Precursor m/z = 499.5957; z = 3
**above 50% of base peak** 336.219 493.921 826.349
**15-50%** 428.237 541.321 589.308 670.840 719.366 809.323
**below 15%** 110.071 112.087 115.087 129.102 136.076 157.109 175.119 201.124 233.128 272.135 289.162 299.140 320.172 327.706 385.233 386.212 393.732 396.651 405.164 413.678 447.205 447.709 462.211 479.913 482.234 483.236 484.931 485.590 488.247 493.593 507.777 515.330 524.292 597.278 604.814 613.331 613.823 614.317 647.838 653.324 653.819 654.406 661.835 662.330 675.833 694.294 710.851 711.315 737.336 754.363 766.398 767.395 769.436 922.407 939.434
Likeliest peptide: RYYNNDLLRNR, probability 99%
Formula: C64H101N23O19; Calculated mass: 1495.7644 Da; Precursor mass error: +0.6 ppm; Backbone bonds with an ion: 9 of 10; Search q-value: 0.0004; Protein: Solute carrier organic anion transporter family member 2B1 (SLCO2B1, O94956); Precursor neutral mass: 1495.765 Da; Order not fixed by the main ion series: L8-R9
Peaks accounted for:
y1	175.119
y2	289.162
y5++	336.219
y6++	393.732
y8++	507.777
y9++	589.308
y10++	670.840
b2	320.172
b3	483.236
b4	597.278
b4++	299.140
b5	711.315
b6	826.349
b6++	413.678
b7	939.434
b9++	604.814
b10++	661.835
y1-H2O	157.109
y2-NH3	272.135
y3-NH3	428.237
y4-NH3	541.321
y5-NH3	654.406
y5-NH3++	327.706
y6-NH3	769.436
y10-NH3++	662.330
b5-NH3	694.294
b6-NH3	809.323
b6-NH3++	405.164
b7-NH3	922.407
b10-NH3++	653.324
prec-H2O+++	493.593
prec-NH3+++	493.921
immonium R-NH3	112.087
immonium Y	136.076

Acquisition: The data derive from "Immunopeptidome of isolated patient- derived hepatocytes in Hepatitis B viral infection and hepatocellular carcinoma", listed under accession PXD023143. Organism of origin: Homo sapiens. Sample details: extract: HLA-I bound peptides (immunoprecipitation). Protease: none. Instrument = Orbitrap Fusion Lumos; fragmentation = HCD.